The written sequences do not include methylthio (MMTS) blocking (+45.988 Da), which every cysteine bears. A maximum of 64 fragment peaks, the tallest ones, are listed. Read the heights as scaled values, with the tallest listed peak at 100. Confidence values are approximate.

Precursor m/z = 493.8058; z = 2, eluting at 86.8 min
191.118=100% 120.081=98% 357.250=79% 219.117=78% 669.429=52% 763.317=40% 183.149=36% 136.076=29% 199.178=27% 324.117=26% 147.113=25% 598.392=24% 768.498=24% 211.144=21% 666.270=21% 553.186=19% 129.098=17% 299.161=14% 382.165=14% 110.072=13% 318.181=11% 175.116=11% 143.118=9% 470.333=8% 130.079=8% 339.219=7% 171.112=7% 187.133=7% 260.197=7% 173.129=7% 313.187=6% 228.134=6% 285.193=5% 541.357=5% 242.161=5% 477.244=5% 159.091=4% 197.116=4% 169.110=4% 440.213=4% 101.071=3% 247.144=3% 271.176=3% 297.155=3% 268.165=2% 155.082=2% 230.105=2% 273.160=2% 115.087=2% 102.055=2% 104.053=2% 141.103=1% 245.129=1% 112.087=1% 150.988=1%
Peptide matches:
1. AFVAGALPIK: confident
Modifications: none; Formula: C48H79N11O11; Calculated mass: 985.5961 Da; Protein match: RNA 3'-terminal phosphate cyclase (RTCA, A0A8V0ZP45); Observed mass: 985.597 Da; Residues the ladder does not order: A1-F2, G5-A6
Fragment assignments: 191.118 a2+, 120.081 immonium F, 357.250 y3+, 669.429 y7+, 183.149 int. LP-CO, 147.113 y1+, 598.392 y6+, 768.498 y8+, 211.144 int. LP, 318.181 b3+, 143.118 int. VA-CO, 470.333 y4+, 171.112 int. VA, 260.197 y2+, 313.187 int. AGAL, 228.134 int. VAG, 247.144 int. FV

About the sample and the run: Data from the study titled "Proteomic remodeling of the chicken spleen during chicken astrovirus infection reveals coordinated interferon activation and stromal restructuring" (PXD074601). The specimen is from Gallus gallus. Conditions of this sample: strain: specific-pathogen-free White Leghorn; material: spleen; time: 4 days post-infection. The sample was digested using trypsin. Spectra were acquired on Q Exactive.